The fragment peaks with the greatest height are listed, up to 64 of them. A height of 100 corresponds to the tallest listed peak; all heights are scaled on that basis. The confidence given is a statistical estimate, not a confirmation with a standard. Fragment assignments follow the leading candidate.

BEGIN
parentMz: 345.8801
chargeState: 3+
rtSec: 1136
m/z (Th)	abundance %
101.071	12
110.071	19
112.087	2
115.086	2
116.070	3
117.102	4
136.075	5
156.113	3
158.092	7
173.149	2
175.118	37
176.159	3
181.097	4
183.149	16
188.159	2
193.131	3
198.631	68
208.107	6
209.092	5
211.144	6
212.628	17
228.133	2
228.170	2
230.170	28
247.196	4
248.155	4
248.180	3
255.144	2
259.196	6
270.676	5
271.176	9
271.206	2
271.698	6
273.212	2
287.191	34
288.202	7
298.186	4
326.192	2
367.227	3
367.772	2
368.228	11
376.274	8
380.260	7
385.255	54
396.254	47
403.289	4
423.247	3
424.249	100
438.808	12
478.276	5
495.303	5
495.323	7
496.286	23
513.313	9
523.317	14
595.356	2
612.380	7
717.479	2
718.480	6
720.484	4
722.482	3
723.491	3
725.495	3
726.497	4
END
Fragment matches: y1 175.118, y2 288.202, y3 385.255, y3^2 193.131, y4 513.313, y5 612.380, b1 287.191, b2 424.249, b2^2 212.628, b3 523.317, b4^2 326.192, y1-NH3 158.092, y2-NH3 271.176, y3-NH3 368.228, y4-H2O 495.303, y4-NH3 496.286, y5-NH3 595.356, a1 259.196, a2 396.254, a3 495.323, int PI-CO 183.149, int PI 211.144, int VQ 228.133, imm Q 101.071, imm H 110.071, imm R-NH3 112.087, cleaved tag 230.170
Best match: (+229.16)-GHVQPIR, 99%
Elemental formula: C43[13C]4H79N14[15N]O11; Theoretical neutral mass: 1034.6188 Da; Matched intensity: 70%; Cleavages seen: 6 of 6; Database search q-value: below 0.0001; From protein: 40S ribosomal protein S26 (RPS26, A0ABI7ZKG3); Protein positions: 24-30; Observed mass: 1034.618 Da; Stretches of unproven order: none

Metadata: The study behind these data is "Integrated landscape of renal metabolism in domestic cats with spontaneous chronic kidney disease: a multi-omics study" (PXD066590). The material is from Felis catus. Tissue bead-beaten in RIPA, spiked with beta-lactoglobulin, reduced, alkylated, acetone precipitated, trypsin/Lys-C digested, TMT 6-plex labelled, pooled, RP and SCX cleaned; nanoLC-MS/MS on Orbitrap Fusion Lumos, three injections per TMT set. Conditions of this sample: material: kidney cortex. Digestion was done with trypsin. Measurements were performed with Orbitrap Fusion Lumos as the instrument.